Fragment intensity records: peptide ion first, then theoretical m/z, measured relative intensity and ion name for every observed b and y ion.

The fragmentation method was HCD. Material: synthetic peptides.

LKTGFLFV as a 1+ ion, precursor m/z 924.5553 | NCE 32
  242.186 46.0 b2
  265.155 31.0 y2
  343.234 23.0 b3
  378.239 9.0 y3
  400.255 10.0 b4
  547.324 100.0 b5
  660.408 99.0 b6
  683.376 15.0 y6
  807.476 75.0 b7
  811.471 25.0 y7

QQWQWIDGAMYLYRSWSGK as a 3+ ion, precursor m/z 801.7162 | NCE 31
  147.113 11.0 y1
  204.134 20.0 y2
  257.124 39.0 b2
  291.166 24.0 y3
  442.225 7.0 y7(2+)
  443.204 24.0 b3
  477.246 6.0 y4
  498.767 7.0 y8(2+)
  564.278 8.0 y5
  571.262 2.0 b4
  580.298 15.0 y9(2+)
  645.819 17.0 y10(2+)
  681.337 6.0 y11(2+)
  709.848 56.0 y12(2+)
  720.379 13.0 y6
  757.342 3.0 b5
  767.361 73.0 y13(2+)
  823.903 80.0 y14(2+)
  883.442 32.0 y7
  916.943 100.0 y15(2+)
  980.972 24.0 y16(2+)
  996.526 29.0 y8
  1056.991 5.0 b16(2+)
  1074.012 39.0 y17(2+)
  1159.589 31.0 y9
  1290.630 18.0 y10
  1361.667 5.0 y11
  1418.688 12.0 y12
  1533.715 12.0 y13

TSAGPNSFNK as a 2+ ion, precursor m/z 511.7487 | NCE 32
  147.113 24.0 y1
  189.087 48.0 b2
  260.124 3.0 b3
  261.156 25.0 y2
  353.680 45.0 y6(2+)
  382.190 18.0 y7(2+)
  408.224 16.0 y3
  495.256 31.0 y4
  609.299 19.0 y5
  706.352 62.0 y6
  763.373 100.0 y7
  834.410 89.0 y8
  921.442 21.0 y9

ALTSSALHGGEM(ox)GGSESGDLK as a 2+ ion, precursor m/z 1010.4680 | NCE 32
  147.113 49.0 y1
  185.128 24.0 b2
  260.197 100.0 y2
  286.176 22.0 b3
  375.224 17.0 y3
  432.245 27.0 y4
  519.277 37.0 y5
  531.277 29.0 b6
  644.361 18.0 b7
  648.320 9.0 y6
  688.791 23.0 y14(2+)
  735.352 9.0 y7
  745.333 9.0 y15(2+)
  781.420 52.0 b8
  792.373 19.0 y8
  838.442 18.0 b9
  849.395 19.0 y9
  895.463 11.0 b10
  918.407 21.0 y19(2+)
  996.430 9.0 y10
  1024.506 20.0 b11
  1182.494 12.0 y12
  1239.516 63.0 y13
  1376.575 48.0 y14
  1489.659 8.0 y15
  1560.696 13.0 y16
  1588.691 6.0 b17
  1647.728 7.0 y17
  1760.739 20.0 b19

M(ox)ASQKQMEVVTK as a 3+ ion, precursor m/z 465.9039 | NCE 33
  147.113 53.0 y1
  174.118 1.0 y3(2+)
  219.080 26.0 b2
  223.652 2.0 y4(2+)
  248.160 100.0 y2
  281.636 2.0 b5(2+)
  306.112 4.0 b3
  345.666 4.0 b6(2+)
  347.229 51.0 y3
  353.694 3.0 y6(2+)
  417.723 3.0 y7(2+)
  434.170 5.0 b4
  446.297 50.0 y4
  475.707 7.0 b8(2+)
  481.771 16.0 y8(2+)
  545.800 4.0 y9(2+)
  562.265 8.0 b5
  575.340 52.0 y5
  589.316 26.0 y10(2+)
  624.834 18.0 y11(2+)
  690.324 11.0 b6
  706.380 64.0 y6
  821.364 2.0 b7
  834.439 27.0 y7
  950.407 4.0 b8
  962.534 14.0 y8
  1049.475 3.0 b9
  1090.593 1.0 y9